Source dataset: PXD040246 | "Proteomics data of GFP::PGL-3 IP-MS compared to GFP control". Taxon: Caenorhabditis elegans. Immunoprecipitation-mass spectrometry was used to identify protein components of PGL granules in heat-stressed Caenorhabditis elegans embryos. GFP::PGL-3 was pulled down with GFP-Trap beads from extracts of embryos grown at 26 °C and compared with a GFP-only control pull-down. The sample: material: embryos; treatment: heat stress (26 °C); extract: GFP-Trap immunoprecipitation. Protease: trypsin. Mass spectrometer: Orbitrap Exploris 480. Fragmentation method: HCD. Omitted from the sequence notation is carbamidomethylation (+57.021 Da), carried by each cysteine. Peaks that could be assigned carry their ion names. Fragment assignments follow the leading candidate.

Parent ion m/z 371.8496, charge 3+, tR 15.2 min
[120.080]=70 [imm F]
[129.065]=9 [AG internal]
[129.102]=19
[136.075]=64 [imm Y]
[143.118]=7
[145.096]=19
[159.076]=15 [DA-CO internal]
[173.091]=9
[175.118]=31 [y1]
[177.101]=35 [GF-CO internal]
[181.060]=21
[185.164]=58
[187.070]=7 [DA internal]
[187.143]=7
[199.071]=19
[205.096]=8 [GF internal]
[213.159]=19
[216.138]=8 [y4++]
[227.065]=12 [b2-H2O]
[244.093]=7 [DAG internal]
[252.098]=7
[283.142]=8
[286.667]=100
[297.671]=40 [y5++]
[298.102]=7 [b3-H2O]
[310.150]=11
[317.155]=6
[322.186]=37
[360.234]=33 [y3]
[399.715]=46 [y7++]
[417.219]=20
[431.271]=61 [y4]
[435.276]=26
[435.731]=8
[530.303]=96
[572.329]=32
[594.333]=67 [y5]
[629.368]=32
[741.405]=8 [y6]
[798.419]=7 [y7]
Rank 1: EDAGFYAGKR
P(correct): 0.99
Other contenders: none
Error: +1.7 ppm
Bonds covered: 6 of 9
Protein: Large ribosomal subunit protein eL33 (rpl-35A, P49180)
Location: 50-59
Neutral mass: 1112.527 Da
Order taken from the database: E1-A3, G8-K9